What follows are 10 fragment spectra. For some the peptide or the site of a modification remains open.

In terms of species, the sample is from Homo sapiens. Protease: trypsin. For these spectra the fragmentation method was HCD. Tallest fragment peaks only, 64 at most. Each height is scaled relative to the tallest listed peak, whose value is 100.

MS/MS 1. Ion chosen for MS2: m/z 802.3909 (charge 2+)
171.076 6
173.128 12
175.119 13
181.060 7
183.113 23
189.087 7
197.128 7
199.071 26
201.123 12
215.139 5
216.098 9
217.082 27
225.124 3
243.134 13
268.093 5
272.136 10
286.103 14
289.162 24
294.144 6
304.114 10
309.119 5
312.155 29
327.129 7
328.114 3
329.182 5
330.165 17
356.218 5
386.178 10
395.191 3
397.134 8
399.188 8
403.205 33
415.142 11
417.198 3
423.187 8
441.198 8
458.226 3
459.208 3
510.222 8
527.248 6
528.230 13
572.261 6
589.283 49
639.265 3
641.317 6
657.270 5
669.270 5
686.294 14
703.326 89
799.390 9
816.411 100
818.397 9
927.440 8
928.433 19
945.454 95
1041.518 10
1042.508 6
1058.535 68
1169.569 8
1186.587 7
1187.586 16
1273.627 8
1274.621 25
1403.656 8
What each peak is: 175.12 (y1) | 289.16 (y2) | 403.21 (y3) | 589.28 (y4) | 703.33 (y5) | 816.41 (y6) | 945.45 (y7) | 1058.54 (y8) | 1187.59 (y9) | 1274.62 (y10) | 1403.66 (y11) | 201.12 (b2) | 330.17 (b3) | 417.20 (b4) | 272.14 (y2-NH3) | 386.18 (y3-NH3) | 572.26 (y4-NH3) | 686.29 (y5-NH3) | 799.39 (y6-NH3) | 927.44 (y7-H2O) | 928.43 (y7-NH3) | 1041.52 (y8-NH3) | 1169.57 (y9-H2O) | 183.11 (b2-H2O) | 312.16 (b3-H2O) | 399.19 (b4-H2O) | 528.23 (b5-H2O) | 641.32 (b6-H2O) | 173.13 (a2) | 189.09 (int SE-CO) | 199.07 (int SE-H2O) | 215.14 (int Q(+0.98)L-CO) | 217.08 (int SE) | 243.13 (int Q(+0.98)L) | 286.10 (int SES-H2O) | 304.11 (int SES) | 356.22 (int LEL) | 459.21 (int ESQ(+0.98)L)
Putative peptide: LSESQ(+0.98)LELNWNNR
Posterior probability: 98%
Mods: deamidation on Q5
Share of listed intensity explained: 84%
Backbone bonds with an ion: 11 of 12

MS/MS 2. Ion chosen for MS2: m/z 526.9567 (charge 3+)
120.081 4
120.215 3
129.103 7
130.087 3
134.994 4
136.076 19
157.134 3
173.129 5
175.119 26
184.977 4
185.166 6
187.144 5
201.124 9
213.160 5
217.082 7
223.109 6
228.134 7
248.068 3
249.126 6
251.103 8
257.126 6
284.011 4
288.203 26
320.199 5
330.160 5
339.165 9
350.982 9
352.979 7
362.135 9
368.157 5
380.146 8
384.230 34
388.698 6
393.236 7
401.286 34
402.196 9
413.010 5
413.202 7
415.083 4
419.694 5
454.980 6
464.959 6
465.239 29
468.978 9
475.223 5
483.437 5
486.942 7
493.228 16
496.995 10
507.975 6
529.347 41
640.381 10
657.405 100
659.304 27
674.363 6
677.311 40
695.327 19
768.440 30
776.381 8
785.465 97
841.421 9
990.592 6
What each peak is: 175.12 (y1) | 288.20 (y2) | 401.29 (y3) | 529.35 (y4) | 657.41 (y5) | 785.47 (y6) | 393.24 (y6^2+) | 251.10 (b2) | 380.15 (b3) | 493.23 (b4) | 695.33 (b6) | 640.38 (y5-NH3) | 768.44 (y6-NH3) | 362.14 (b3-H2O) | 475.22 (b4-H2O) | 677.31 (b6-H2O) | 776.38 (b7-H2O) | 223.11 (a2) | 173.13 (int TV-CO) | 201.12 (int TV) | 217.08 (int SE) | 228.13 (int VQ) | 257.13 (int QQ) | 136.08 (immonium Y)
Putative peptide: YSELTTVQQQLIR
Posterior probability: 99%
Mods: none
Share of listed intensity explained: 65%
Backbone bonds with an ion: 10 of 12

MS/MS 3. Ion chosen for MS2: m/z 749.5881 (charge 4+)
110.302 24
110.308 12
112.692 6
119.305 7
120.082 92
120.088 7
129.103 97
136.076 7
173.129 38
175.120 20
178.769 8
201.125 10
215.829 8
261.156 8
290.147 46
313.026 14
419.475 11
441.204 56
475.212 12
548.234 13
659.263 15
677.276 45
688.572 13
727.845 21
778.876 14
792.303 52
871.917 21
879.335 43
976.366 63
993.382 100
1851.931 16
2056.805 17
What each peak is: 175.12 (y1) | 290.15 (y2) | 548.23 (y4) | 677.28 (y5) | 792.30 (y6) | 879.34 (y7) | 993.38 (y8) | 201.13 (b2) | 778.88 (b14^2+) | 871.92 (b16^2+) | 659.26 (y5-H2O) | 173.13 (a2) | 120.08 (immonium F)
Putative peptide: TVKPVENKDDDDSIADFLNSDEEEDR
Posterior probability: 90%
Mods: none
Share of listed intensity explained: 56%
Backbone bonds with an ion: 10 of 25

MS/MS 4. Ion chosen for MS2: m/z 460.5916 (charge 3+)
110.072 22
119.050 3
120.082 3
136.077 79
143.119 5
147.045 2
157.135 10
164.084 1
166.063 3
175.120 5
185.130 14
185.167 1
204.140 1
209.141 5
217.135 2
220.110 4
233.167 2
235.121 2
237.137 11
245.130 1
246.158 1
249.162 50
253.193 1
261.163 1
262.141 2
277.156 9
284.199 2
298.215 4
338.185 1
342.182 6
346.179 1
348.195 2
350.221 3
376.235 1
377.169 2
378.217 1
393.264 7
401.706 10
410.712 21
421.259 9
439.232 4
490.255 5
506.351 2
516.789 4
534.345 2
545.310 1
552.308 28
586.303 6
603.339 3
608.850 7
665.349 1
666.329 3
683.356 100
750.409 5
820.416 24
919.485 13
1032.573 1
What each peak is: 175.12 (y1) | 338.19 (y2) | 439.23 (y3) | 586.30 (y4) | 683.36 (y5) | 342.18 (y5^2+) | 820.42 (y6) | 410.71 (y6^2+) | 919.49 (y7) | 1032.57 (y8) | 516.79 (y8^2+) | 552.31 (y9^2+) | 608.85 (y10^2+) | 277.16 (b2) | 348.20 (b3) | 665.35 (y5-H2O) | 666.33 (y5-NH3) | 401.71 (y6-H2O^2+) | 249.16 (a2) | 157.14 (int LA-CO) | 185.13 (int LA) | 209.14 (int VH-CO) | 217.14 (int PF-CO) | 235.12 (int HP) | 237.14 (int VH) | 245.13 (int PF) | 284.20 (int AIV) | 298.22 (int LAI) | 346.18 (int PFT) | 350.22 (int IVH) | 421.26 (int AIVH) | 110.07 (immonium H) | 120.08 (immonium F) | 136.08 (immonium Y)
Putative peptide: YLAIVHPFTYR
Posterior probability: 99%
Mods: none
Share of listed intensity explained: 89%
Backbone bonds with an ion: 10 of 10

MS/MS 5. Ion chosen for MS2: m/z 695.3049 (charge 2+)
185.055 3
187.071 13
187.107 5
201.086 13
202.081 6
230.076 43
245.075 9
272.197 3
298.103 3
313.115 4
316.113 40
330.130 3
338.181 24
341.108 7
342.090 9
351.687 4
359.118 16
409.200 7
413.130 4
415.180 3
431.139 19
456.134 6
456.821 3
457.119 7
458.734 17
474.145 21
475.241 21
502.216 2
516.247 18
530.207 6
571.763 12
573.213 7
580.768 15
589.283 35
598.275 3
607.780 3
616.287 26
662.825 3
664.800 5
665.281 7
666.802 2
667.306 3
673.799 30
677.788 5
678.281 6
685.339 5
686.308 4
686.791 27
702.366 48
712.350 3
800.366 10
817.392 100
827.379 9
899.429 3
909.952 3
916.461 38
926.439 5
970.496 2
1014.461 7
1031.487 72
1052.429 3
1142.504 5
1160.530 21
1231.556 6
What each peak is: 338.18 (y2) | 475.24 (y3) | 589.28 (y4) | 702.37 (y5) | 351.69 (y5^2+) | 817.39 (y6) | 409.20 (y6^2+) | 916.46 (y7) | 458.73 (y7^2+) | 1031.49 (y8) | 516.25 (y8^2+) | 1160.53 (y9) | 580.77 (y9^2+) | 1231.56 (y10) | 616.29 (y10^2+) | 230.08 (b2) | 359.12 (b3) | 474.15 (b4) | 573.21 (b5) | 1052.43 (b9) | 685.34 (y5-NH3) | 800.37 (y6-NH3) | 899.43 (y7-NH3) | 1014.46 (y8-NH3) | 571.76 (y9-H2O^2+) | 607.78 (y10-NH3^2+) | 341.11 (b3-H2O) | 456.13 (b4-H2O) | 202.08 (a2) | 686.79 (p-NH3^2+) | 201.09 (int AE) | 245.08 (int ED) | 298.10 (int AED-H2O) | 316.11 (int AED) | 330.13 (int DVD) | 415.18 (int AEDV)
Putative peptide: (+43.01)-DAEDVDLNHYR
Posterior probability: 99%
Mods: carbamylation on the N-terminus
Share of listed intensity explained: 80%
Backbone bonds with an ion: 9 of 10

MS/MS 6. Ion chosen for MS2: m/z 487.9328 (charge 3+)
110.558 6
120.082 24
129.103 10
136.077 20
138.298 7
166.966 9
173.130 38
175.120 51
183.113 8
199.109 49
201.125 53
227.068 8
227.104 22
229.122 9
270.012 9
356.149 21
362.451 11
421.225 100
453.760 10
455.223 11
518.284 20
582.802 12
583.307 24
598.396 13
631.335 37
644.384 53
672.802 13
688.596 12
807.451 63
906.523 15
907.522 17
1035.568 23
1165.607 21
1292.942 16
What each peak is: 175.12 (y1) | 644.38 (y5) | 807.45 (y6) | 906.52 (y7) | 453.76 (y7^2+) | 1035.57 (y8) | 518.28 (y8^2+) | 582.80 (y9^2+) | 631.34 (y10^2+) | 421.23 (y10^3+) | 201.13 (b2) | 183.11 (b2-H2O) | 173.13 (a2) | 199.11 (int PE-CO) | 227.10 (int PE) | 229.12 (int EV) | 356.15 (int PEE) | 136.08 (immonium Y) | 907.52 (y7 iso1)
Putative peptide: ISPEEVYNNLKR
Posterior probability: 99%
Mods: none
Share of listed intensity explained: 76%
Backbone bonds with an ion: 7 of 11

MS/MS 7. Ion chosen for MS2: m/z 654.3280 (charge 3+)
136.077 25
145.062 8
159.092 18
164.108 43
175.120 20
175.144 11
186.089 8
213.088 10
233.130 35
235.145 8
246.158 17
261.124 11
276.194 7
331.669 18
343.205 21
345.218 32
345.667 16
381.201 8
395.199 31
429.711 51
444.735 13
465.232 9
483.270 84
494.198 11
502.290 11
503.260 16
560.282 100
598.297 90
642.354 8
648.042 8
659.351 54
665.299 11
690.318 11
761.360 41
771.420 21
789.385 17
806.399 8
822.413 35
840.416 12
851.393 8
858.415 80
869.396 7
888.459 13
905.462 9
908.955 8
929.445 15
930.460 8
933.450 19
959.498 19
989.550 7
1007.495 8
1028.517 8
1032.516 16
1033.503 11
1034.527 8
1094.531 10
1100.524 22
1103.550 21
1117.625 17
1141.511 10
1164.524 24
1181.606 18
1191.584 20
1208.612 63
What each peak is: 175.12 (y1) | 483.27 (y5) | 598.30 (y6) | 761.36 (y7) | 858.42 (y8) | 429.71 (y8^2+) | 929.45 (y9) | 465.23 (y9^2+) | 1028.52 (y10) | 908.96 (y18^2+) | 145.06 (b2) | 933.45 (b10) | 1032.52 (b11) | 1103.55 (b12) | 136.08 (immonium Y)
Putative peptide: GSPDGSHPVVVAPYN(+0.98)GGPPR
Posterior probability: 90%
Mods: deamidation on N15
Share of listed intensity explained: 35%
Backbone bonds with an ion: 8 of 19

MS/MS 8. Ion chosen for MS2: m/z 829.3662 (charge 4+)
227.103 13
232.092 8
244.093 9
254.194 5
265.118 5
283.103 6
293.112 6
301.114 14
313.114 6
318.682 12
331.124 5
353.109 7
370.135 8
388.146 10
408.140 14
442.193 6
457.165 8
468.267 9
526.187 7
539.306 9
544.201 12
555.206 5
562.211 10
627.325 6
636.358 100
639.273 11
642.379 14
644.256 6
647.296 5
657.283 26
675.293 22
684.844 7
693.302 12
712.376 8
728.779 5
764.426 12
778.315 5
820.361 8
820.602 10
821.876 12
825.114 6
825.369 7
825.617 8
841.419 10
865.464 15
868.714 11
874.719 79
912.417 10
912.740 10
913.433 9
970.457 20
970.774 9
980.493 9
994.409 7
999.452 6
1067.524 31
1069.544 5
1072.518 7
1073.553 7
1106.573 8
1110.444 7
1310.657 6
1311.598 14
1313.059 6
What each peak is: 468.27 (y4) | 539.31 (y5) | 636.36 (y6) | 318.68 (y6^2+) | 764.43 (y7) | 865.46 (y8) | 980.49 (y9) | 1067.52 (y10) | 1310.66 (y13) | 1311.60 (y25^2+) | 874.72 (y25^3+) | 912.42 (y26^3+) | 999.45 (y29^3+) | 232.09 (b3) | 693.30 (b8) | 301.11 (b4-H2O) | 388.15 (b5-H2O) | 562.21 (b7-H2O) | 675.29 (b8-H2O) | 994.41 (b20-NH3^2+) | 825.11 (p-NH3^4+) | 227.10 (int PE) | 244.09 (int N(+0.98)Q) | 313.11 (int SN(+0.98)Q-H2O) | 331.12 (int SN(+0.98)Q) | 442.19 (int PESQ) | 825.37 (p-NH3^4+ iso1) | 825.62 (p-NH3^4+ iso2)
Putative peptide: SGSSSSSIPESQSNHSN(+0.98)QSDSGVSDTQPAGHVR
Posterior probability: 25%
Close rivals: SGSSSSSIPESQSN(+0.98)HSNQSDSGVSDTQPAGHVR 25%; SGSSSSSIPESQ(+0.98)SNHSNQSDSGVSDTQPAGHVR 20%; SGSSSSSIPESQSNHSNQ(+0.98)SDSGVSDTQPAGHVR 15%
Same sequence; the site is what is uncertain.

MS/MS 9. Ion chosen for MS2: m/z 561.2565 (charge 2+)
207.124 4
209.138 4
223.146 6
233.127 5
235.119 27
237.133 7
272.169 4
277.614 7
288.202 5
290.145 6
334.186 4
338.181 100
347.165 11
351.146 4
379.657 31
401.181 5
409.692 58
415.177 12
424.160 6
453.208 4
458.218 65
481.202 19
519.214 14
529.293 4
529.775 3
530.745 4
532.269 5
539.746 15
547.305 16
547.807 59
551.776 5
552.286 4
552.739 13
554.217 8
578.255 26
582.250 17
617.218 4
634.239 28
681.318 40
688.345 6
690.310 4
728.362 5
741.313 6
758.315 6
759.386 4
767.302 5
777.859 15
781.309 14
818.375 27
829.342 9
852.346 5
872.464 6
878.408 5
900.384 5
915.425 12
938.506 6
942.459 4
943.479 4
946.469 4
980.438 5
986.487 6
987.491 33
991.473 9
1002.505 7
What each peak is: 338.18 (y2) | 453.21 (y3) | 582.25 (y4) | 681.32 (y5) | 818.38 (y6) | 409.69 (y6^2+) | 915.43 (y7) | 458.22 (y7^2+) | 401.18 (y6-NH3^2+) | 552.74 (p-NH3^2+) | 334.19 (int PHV) | 481.20 (int HVED) | 578.26 (int PHVED) | 741.31 (int PHVEDY)
Putative peptide: (+43.01)-YPHVEDYR
Posterior probability: 99%
Mods: carbamylation on the N-terminus
Share of listed intensity explained: 45%
Backbone bonds with an ion: 6 of 7

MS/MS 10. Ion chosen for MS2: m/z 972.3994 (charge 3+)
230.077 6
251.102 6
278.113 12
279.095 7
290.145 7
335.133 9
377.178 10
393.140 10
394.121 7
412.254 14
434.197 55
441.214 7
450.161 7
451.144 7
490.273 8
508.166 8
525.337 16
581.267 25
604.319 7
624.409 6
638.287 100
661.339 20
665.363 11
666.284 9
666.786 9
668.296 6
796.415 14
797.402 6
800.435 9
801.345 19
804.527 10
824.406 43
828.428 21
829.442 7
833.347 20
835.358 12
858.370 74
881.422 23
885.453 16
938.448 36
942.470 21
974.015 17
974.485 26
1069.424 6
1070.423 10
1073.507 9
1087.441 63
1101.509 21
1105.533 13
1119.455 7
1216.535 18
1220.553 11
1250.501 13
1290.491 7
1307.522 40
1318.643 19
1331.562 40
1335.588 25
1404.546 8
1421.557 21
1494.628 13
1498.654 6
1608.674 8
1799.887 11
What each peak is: 290.15 (y2) | 377.18 (y3) | 434.20 (y4) | 581.27 (y5) | 638.29 (y6) | 801.35 (y7) | 858.37 (y8) | 1087.44 (y10) | 1250.50 (y11) | 1307.52 (y12) | 1421.56 (y13) | 1069.42 (y10-H2O) | 1070.42 (y10-NH3) | 1290.49 (y12-NH3) | 1404.55 (y13-NH3) | 230.08 (int ND) | 251.10 (int YD-CO) | 278.11 (int YN) | 279.10 (int YD) | 335.13 (int YNG) | 393.14 (int DYN) | 394.12 (int YDD) | 450.16 (int DYNG) | 451.14 (int GYDD) | 508.17 (int DDYN)
Putative peptide: (+42.01)-RGAYGGGYGGYDDYNGYNDGYGFGSDR
Posterior probability: 90%
Mods: acetylation on the N-terminus
Share of listed intensity explained: 48%
Backbone bonds with an ion: 11 of 26